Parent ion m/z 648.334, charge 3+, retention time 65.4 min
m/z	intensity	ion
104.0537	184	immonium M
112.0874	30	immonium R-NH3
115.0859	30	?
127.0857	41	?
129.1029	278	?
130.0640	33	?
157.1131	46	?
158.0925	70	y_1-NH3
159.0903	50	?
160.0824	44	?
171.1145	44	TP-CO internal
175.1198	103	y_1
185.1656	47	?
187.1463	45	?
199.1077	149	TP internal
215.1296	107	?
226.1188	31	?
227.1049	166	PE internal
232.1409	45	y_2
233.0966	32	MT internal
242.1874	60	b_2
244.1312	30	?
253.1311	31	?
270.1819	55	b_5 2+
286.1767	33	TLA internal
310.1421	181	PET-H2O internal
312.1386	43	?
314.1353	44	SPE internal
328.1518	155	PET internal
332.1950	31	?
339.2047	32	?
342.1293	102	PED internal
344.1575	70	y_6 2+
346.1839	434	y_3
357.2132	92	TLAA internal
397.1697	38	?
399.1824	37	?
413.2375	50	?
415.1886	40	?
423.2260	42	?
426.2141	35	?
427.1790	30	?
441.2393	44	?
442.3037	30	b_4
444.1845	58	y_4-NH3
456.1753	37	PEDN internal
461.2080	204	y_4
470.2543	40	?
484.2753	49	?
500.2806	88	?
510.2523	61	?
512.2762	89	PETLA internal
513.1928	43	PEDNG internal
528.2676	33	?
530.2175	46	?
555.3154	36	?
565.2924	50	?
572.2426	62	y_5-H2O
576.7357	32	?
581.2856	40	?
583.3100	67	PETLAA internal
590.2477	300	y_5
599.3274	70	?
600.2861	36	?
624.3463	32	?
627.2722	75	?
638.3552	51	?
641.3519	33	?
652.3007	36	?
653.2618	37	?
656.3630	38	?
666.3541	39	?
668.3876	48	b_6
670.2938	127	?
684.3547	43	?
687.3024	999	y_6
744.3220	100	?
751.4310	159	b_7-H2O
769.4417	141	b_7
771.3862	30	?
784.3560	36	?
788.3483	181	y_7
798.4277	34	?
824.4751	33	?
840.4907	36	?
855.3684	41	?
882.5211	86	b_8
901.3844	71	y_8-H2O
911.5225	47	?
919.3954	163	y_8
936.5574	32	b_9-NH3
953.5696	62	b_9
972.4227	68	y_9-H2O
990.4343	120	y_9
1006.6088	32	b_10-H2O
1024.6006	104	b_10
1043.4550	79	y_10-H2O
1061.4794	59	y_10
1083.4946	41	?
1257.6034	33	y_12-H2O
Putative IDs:
  IKLSPETLAAMTPEDNGR, 99%
Monoisotopic mass: 1941.9830 Da | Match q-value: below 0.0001 | Protein match: Trehalose import ATP-binding protein SugC (Cgl2463, Q8NMV1) | Protein positions: 260-277 | Stretches of unproven order: I1-K2, L3-S4

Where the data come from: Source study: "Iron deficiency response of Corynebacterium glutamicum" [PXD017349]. Organism(s): Corynebacterium glutamicum ATCC 13032. Experimental condition: strain: ATCC 13032; genotype: wild type; material: cells; medium: glucose minimal medium; time: late exponential phase; treatment: regular iron; dose: 36 µM iron. Protein cleavage by trypsin. What were the spectra measured on? TripleTOF 6600.